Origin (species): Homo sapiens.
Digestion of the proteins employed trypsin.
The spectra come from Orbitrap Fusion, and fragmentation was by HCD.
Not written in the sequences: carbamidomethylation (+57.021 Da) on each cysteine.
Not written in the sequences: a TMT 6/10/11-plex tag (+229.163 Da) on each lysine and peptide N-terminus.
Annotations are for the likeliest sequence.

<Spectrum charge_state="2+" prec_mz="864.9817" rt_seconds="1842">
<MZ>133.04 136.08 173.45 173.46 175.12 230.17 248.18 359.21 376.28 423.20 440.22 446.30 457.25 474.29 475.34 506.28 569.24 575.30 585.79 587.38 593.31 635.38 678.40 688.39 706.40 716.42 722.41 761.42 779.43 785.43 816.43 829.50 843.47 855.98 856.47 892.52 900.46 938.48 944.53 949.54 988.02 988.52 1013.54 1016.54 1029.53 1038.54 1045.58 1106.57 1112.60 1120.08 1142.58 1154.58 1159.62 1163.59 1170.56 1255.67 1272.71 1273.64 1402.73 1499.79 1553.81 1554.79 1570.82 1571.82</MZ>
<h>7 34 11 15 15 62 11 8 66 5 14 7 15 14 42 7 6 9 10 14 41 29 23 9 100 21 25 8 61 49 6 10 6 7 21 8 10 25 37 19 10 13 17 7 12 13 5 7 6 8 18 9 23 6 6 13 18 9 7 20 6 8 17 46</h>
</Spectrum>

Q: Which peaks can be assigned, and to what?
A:
y1+ +R	175.12
y4+ +PAN	457.25
y7+ +TNL	785.43
y8+ +D	900.46
y9+ +L	1013.54
y10+ +E	1142.58
y11+ +L	1255.67
y12+ +F	1402.73
b2+ +PF	474.29
b3+ +L	587.38
b4+ +E	716.42
b5+ +L	829.50
b6+ +D	944.53
b7+ +T	1045.58
b8+ +N	1159.62
b9+ +L	1272.71
y4-NH3+	440.22
a2+	446.30
precursor-H2O++	855.98
precursor-NH3++	856.47
whole tag	230.17

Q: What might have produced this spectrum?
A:
- PFLELDTNLPANR	confident

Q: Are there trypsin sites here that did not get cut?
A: No missed cleavages.

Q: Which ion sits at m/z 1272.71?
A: Ion b9+ is the peak at m/z 1272.71: the first 9 residues (PFLELDTNL), charge 1+.

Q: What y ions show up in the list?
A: y1, y4, y7, y8, y9, y10, y11 and y12.

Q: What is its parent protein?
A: D-dopachrome decarboxylase (DDT, P30046), residues 2 to 14; it is shared, with other genes numbering 1.